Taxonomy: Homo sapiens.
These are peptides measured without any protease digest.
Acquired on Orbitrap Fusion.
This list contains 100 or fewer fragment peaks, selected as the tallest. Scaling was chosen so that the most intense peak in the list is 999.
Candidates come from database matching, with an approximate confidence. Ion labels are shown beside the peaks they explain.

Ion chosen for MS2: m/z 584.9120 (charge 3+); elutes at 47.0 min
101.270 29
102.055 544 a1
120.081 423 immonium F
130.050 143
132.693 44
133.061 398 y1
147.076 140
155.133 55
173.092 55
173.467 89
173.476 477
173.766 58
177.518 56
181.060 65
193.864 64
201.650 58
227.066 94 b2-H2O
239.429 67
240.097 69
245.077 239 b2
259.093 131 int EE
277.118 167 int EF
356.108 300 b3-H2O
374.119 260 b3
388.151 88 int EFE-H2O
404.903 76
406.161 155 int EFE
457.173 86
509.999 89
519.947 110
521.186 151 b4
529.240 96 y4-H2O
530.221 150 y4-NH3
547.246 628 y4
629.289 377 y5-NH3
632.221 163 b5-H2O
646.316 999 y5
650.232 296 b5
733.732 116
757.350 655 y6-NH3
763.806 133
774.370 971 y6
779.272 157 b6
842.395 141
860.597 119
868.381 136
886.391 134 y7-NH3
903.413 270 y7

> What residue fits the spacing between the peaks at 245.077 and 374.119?
Between the peaks lies a gap of 129.042, matching glutamate (E), for which the residue mass is 129.043.

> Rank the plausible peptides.
EDEFEEAEQVREEN
Posterior probability: 99%
Could also be: none close

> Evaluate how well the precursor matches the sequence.
m/z (calc) = 584.9113; error = +1.1 ppm.

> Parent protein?
Golgi integral membrane protein 4 (GOLIM4, O00461), residues 559 to 572.